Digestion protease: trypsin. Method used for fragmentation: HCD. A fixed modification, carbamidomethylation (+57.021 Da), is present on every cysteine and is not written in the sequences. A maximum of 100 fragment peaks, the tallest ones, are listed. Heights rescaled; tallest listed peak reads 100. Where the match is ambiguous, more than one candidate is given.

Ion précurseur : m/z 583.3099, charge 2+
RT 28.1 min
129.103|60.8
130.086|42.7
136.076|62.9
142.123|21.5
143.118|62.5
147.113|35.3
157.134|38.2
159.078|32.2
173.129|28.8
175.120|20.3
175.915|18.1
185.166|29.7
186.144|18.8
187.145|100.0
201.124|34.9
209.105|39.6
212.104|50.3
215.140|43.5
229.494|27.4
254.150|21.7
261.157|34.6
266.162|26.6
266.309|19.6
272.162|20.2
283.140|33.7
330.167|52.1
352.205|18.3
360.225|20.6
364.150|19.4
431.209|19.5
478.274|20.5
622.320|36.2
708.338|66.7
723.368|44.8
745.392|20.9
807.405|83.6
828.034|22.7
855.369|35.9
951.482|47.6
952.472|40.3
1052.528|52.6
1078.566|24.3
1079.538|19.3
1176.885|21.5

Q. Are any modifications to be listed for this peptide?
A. Nope.

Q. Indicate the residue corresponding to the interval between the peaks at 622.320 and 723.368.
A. The residue matching the gap of 101.048 is threonine (T), residue mass 101.048.

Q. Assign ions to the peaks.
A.
147.113,y1
261.157,y2
360.225,y3
622.320,y5
723.368,y6
951.482,y8
1052.528,y9
215.140,b2
330.167,b3
129.103,y1-H2O
130.086,y1-NH3
187.145,a2
364.150,internal-TFD

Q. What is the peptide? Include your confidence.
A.
* ITDLTFDVNK: near certain

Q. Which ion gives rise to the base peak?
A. What appears at m/z 187.145 is a2, namely the first 2 residues (IT), charge 1+, minus CO.

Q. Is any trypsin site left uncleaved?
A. There are none.